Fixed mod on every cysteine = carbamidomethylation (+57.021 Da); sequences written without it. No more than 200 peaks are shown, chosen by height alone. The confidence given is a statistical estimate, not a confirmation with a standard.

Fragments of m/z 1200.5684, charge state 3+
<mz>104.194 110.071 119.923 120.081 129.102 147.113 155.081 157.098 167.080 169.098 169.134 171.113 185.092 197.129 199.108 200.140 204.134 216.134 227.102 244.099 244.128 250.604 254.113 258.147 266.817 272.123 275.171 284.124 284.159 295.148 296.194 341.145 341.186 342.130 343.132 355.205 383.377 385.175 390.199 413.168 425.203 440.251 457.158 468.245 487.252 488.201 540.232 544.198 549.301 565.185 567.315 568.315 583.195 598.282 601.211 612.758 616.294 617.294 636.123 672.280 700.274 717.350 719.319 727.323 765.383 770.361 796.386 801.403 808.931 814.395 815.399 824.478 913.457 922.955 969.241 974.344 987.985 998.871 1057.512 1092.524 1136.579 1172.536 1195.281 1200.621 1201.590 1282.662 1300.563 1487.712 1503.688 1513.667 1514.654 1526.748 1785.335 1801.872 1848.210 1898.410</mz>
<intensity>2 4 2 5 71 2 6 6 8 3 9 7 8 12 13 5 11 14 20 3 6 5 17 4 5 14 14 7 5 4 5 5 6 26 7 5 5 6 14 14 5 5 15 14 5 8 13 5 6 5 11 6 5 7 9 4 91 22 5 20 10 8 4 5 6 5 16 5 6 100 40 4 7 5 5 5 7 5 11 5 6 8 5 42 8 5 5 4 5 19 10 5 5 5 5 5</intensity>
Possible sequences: {"SKPSSPVVSEKEFNLDDNIPEDDSGVPTPEDAGK": 0.90}
Modified residues: none; Molecular formula: C153H239N39O61; Mass error: +1.0 ppm; Bond coverage: 14 of 33; Neutral mass: 3598.683 Da
Annotated peaks: {"147.11": "y1", "204.13": "y2", "275.17": "y3", "390.20": "y4", "616.29": "y6", "717.35": "y7", "814.40": "y8", "913.46": "y9", "1057.51": "y11", "1172.54": "y12", "1513.67": "y15", "216.13": "b2", "157.10": "b3++", "487.25": "b5", "244.13": "b5++", "129.10": "y1-H2O", "258.15": "y3-NH3", "598.28": "y6-H2O", "796.39": "y8-H2O", "199.11": "b2-NH3", "167.08": "internal PS-H2O", "169.13": "internal PV-CO", "185.09": "internal PS", "197.13": "internal PV", "227.10": "internal PE", "254.11": "internal PSS-H2O", "272.12": "internal PSS", "284.16": "internal SPV", "296.19": "internal PVV", "342.13": "internal PED", "413.17": "internal PEDA", "425.20": "internal PTPE", "457.16": "internal PEDD", "468.25": "internal PSSPV", "540.23": "internal PTPED", "567.32": "internal PSSPVV", "601.21": "internal PEDDSG", "120.08": "immonium F", "343.13": "internal PED 13C", "568.32": "internal PSSPVV 13C", "617.29": "y6 13C", "815.40": "y8 13C"}

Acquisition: The spectra were recorded with HCD fragmentation. The peptides are synthetic standards.